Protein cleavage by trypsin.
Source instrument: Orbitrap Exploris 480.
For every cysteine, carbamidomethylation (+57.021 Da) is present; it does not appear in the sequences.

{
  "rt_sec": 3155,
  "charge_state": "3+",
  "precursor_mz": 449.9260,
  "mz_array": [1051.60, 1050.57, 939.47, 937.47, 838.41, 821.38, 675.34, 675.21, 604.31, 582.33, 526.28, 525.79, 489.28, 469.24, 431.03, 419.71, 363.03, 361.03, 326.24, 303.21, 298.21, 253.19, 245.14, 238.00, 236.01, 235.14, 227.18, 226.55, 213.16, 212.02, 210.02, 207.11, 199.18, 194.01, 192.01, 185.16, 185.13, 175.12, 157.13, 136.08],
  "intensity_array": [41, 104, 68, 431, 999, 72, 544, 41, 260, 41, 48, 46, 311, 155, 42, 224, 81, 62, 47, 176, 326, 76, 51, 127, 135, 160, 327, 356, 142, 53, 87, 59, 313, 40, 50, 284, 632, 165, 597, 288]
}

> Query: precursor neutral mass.
It comes to 1346.756 Da, via (m/z − 1.00728) × 3.

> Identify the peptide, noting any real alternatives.
IALLVYADGEKR
Posterior probability: 0.99

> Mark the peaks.
136.08 (immonium Y) | 157.13 (a2) | 175.12 (y1) | 185.13 (b2) | 185.16 (int LV-CO) | 199.18 (int LL-CO) | 213.16 (int LV) | 227.18 (int LL) | 245.14 (y4^2) | 298.21 (b3) | 303.21 (y2) | 326.24 (int LLV) | 419.71 (y7^2) | 469.24 (y8^2) | 489.28 (y4) | 525.79 (y9^2) | 582.33 (y10^2) | 604.31 (y5) | 675.34 (y6) | 821.38 (y7-NH3) | 838.41 (y7) | 937.47 (y8) | 1050.57 (y9)

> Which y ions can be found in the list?
y1, y2, y4, y5, y6, y7, y8, y9 and y10.

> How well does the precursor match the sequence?
The mass error is +0.3 ppm, as the calculated m/z is 449.9259.

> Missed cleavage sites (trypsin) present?
1, located after K11.

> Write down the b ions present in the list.
b2 and b3.